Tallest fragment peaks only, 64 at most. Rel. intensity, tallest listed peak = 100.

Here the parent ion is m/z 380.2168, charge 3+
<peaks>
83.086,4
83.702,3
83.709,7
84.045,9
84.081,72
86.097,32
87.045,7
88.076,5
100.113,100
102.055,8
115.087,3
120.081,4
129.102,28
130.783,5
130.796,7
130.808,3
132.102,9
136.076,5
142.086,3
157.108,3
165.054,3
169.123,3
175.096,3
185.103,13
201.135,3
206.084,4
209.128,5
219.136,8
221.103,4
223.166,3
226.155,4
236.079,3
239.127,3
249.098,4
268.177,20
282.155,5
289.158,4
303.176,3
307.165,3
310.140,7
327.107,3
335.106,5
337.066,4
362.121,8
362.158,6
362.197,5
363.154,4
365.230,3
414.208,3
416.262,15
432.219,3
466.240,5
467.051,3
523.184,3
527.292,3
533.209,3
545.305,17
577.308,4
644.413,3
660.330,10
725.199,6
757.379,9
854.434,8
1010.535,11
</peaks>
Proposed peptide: KRPPDEQRL (confident)
Formula: C48H83N17O15
Monoisotopic mass: 1137.6255 Da
Cleavages seen: 7 of 8
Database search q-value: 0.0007
Organism: Homo sapiens
Marked peaks:
immonium E-H2O	84.045
immonium K-NH3	84.081
immonium L/I	86.097
immonium E	102.055
y1	132.102
b2-NH3	268.177
b5-NH3++	289.158
internal PPD	310.140
b6++	362.197
b3-NH3	365.230
internal EQR	414.208
y3	416.262
internal RPPD	466.240
y4-H2O	527.292
y4	545.305
b5-NH3	577.308
y5	660.330
y6	757.379
y7	854.434
y8	1010.535

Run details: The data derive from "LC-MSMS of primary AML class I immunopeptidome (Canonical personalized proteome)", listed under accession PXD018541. Origin (species): Homo sapiens. The sample: material: leukemic blasts; clinical group: acute myeloid leukemia; extract: MHC class I peptides. Note that the peptides were measured with no protease digestion. Measurements were performed with Q Exactive HF as the instrument.